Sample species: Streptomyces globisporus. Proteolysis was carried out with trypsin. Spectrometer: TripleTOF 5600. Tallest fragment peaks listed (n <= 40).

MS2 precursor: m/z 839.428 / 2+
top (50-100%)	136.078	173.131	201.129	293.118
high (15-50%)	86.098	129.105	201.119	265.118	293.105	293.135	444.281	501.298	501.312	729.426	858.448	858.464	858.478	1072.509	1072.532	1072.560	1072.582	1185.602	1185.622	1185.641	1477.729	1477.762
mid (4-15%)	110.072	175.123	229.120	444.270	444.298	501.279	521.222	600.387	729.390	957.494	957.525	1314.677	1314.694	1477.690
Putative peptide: TVYELDVEEVGPSLK 99%
Mods: none
Calculated mass: 1676.8509 Da
Backbone bonds with an ion: 9 of 14
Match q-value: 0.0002
Order not shown by the fragments: T1-V2, E9-V10, P12-K15
Interpreted peaks: {"444.281": "y4", "501.298": "y5", "729.426": "y7", "858.464": "y8", "957.525": "y9", "1072.560": "y10", "1185.641": "y11", "1314.677": "y12", "1477.729": "y13", "173.131": "a2", "229.120": "internal LD", "521.222": "internal YELD", "86.098": "immonium L/I", "136.078": "immonium Y"}